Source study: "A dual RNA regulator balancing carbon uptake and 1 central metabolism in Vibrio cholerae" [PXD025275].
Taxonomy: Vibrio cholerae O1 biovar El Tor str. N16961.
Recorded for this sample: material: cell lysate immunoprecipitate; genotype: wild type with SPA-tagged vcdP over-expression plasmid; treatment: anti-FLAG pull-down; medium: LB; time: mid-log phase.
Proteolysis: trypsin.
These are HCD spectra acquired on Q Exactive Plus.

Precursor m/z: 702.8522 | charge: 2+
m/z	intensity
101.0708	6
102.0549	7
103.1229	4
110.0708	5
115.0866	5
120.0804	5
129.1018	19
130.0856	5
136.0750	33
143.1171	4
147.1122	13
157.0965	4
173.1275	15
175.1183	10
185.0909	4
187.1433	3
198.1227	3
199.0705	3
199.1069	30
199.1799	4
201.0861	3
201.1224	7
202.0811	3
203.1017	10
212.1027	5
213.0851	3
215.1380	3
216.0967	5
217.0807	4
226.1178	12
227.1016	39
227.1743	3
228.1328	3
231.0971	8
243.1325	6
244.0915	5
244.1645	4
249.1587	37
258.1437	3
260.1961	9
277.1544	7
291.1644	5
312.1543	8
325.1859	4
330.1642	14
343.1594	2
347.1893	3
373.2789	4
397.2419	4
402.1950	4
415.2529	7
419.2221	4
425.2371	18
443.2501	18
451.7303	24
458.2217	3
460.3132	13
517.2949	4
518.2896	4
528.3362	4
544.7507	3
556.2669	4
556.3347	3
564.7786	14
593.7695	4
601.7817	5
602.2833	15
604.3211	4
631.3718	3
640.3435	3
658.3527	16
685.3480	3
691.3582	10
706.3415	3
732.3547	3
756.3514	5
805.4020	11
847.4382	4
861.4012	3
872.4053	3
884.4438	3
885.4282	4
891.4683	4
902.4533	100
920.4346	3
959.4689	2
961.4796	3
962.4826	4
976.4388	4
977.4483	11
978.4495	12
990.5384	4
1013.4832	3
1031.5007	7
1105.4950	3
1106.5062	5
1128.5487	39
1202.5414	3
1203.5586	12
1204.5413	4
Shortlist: {"YLPEPNSSGLAEK": "99%"}
Modified residues: none | Calculated mass: 1403.6933 Da | Precursor mass error: -2.4 ppm | Intensity explained: 54% | From protein: ATP-dependent DNA helicase YoaA (VC_1990, Q9KQK8)
Fragment matches: y1 (147.1122); y3 (347.1893); y5 (517.2949); y6 (604.3211); y7 (691.3582); y8 (805.4020); y9 (902.4533); y9^2 (451.7303); y10 (1031.5007); y11 (1128.5487); y11^2 (564.7786); b2 (277.1544); y1-H2O (129.1018); y1-NH3 (130.0856); y2-H2O (258.1437); y3-NH3 (330.1642); y4-NH3 (443.2501); y9-H2O (884.4438); y9-NH3 (885.4282); y10-H2O (1013.4832); y11-NH3^2 (556.2669); a2 (249.1587); PE-CO internal (199.1069); AE internal (201.0861); NS internal (202.0811); PN internal (212.1027); PE internal (227.1016); immonium E (102.0549); immonium Y (136.0750)